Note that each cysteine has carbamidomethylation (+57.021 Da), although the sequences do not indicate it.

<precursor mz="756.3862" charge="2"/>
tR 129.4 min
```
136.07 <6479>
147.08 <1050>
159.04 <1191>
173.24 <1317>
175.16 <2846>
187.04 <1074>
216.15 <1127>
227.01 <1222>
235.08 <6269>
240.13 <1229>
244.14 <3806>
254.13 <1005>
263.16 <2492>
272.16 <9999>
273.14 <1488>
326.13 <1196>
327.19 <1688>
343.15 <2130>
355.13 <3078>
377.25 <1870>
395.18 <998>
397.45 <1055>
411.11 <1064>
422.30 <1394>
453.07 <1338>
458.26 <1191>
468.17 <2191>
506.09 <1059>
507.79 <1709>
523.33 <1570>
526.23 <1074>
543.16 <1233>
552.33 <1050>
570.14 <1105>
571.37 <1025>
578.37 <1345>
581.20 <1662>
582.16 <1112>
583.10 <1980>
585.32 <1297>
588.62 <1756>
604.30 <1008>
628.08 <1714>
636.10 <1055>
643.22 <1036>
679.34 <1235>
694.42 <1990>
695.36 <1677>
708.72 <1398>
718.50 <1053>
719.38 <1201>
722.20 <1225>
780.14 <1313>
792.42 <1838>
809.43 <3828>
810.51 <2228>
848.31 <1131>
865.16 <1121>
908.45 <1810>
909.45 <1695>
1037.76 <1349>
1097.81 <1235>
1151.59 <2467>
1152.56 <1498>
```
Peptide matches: {"YVNEVDLLLT(+79.97)PR": "99%"}
PTMs: phosphorylation on T10; Theoretical neutral mass: 1510.7433 Da; Precursor error: +9.6 ppm; Explained intensity: 38%; Cleavages seen: 8 of 11; From protein: Serine/threonine-protein kinase TDA1 (TDA1, Q03533); Protein's organism: Saccharomyces cerevisiae; Measured neutral mass: 1510.758 Da
Peak annotations: 175.16 = y1+; 235.08 = a2+; 263.16 = b2+; 272.16 = y2+; 355.13 = y3-H3PO4+; 377.25 = b3+; 453.07 = y3+; 506.09 = b4+; 679.34 = y5+; 694.42 = y6-H3PO4+; 792.42 = y6+; 809.43 = y7-H3PO4+; 810.51 = y7-H3PO4+ iso1; 1151.59 = y10-H3PO4+; 1152.56 = y10-H3PO4+ iso1

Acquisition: Species sampled: Saccharomyces cerevisiae. The protein sample was treated with trypsin for digestion. What were the spectra measured on? Orbitrap Fusion Lumos. Fragment tolerance: 0.5 m/z.